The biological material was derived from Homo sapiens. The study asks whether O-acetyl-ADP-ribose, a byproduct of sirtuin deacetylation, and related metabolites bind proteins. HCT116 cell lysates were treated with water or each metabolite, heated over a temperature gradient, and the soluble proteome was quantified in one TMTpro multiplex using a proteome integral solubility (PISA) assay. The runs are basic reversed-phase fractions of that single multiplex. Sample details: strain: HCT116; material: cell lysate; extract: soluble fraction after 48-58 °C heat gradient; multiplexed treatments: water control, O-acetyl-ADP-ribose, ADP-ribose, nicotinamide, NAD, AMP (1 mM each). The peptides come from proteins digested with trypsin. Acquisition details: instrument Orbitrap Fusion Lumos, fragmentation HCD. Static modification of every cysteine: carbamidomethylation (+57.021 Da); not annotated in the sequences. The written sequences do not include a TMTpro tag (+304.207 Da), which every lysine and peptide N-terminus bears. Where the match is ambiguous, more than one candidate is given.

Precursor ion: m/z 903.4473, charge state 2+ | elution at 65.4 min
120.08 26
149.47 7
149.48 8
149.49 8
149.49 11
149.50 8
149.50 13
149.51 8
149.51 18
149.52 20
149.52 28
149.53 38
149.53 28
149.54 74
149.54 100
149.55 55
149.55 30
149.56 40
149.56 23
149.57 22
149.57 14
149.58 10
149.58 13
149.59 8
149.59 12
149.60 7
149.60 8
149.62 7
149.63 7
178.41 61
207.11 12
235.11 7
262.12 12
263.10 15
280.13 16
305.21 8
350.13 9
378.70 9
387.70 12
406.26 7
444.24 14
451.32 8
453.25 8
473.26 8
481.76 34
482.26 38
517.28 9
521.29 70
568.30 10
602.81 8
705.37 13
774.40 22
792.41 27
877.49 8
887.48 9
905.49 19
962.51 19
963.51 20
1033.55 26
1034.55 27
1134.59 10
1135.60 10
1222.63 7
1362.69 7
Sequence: TDPSSLGATSASFNF (confidence 99%)
Modified residues: only the fixed ones
Calculated monoisotopic mass: 1804.8804 Da
Share of listed intensity explained: 29%
Backbone bonds with an ion: 9 of 14
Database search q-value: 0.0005
From protein: Nuclear pore complex protein Nup50 (NUP50, Q9UKX7)
Protein positions: 259-273
Species: Homo sapiens
Precursor neutral mass: 1804.880 Da
Residues the ladder does not order: P3-S4, S10-F13, N14-F15
Explained peaks: 120.08 [F immonium] | 262.12 [y2-H2O] | 263.10 [y2-NH3] | 280.13 [y2] | 305.21 [cleaved tag] | 406.26 [b1] | 521.29 [b2] | 705.37 [b4] | 774.40 [b5-H2O] | 792.41 [b5] | 877.49 [a6] | 887.48 [b6-H2O] | 905.49 [b6] | 962.51 [b7] | 963.51 [b7 isotope] | 1033.55 [b8] | 1034.55 [b8 isotope] | 1134.59 [b9] | 1135.60 [b9 isotope]